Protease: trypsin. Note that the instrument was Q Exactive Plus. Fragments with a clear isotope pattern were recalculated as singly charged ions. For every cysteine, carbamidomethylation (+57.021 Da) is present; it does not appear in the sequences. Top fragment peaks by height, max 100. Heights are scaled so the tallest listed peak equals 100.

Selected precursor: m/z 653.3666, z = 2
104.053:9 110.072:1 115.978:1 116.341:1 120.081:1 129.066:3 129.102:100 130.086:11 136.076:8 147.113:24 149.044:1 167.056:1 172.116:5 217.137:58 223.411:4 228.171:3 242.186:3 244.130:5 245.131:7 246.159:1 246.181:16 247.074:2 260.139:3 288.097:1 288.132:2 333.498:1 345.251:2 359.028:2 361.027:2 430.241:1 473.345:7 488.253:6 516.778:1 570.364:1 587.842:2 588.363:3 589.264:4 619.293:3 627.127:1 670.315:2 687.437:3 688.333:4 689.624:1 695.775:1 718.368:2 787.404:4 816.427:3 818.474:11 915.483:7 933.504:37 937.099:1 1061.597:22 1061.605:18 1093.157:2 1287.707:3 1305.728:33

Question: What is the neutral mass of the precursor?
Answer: First m/z − 1.00728, then × 2: 1304.719 Da.

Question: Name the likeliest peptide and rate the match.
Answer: MLKDMVDKVVK
Estimated probability: 0.99
Competing matches: none

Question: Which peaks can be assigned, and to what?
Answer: 104.053: Imm-M, 129.102: y1-H2O, 130.086: y1-NH3, 147.113: y1, 217.137: a2, 228.171: y2-H2O, 242.186: int. LK, 244.130: int. KD, 245.131: b2, 246.181: y2, 247.074: int. DM, 345.251: y3, 473.345: y4, 488.253: b4, 570.364: y5-H2O, 587.842: y10++, 588.363: y5, 619.293: b5, 687.437: y6, 718.368: b6, 818.474: y7, 915.483: y8-H2O, 933.504: y8, 1061.605: y9, 1305.728: prec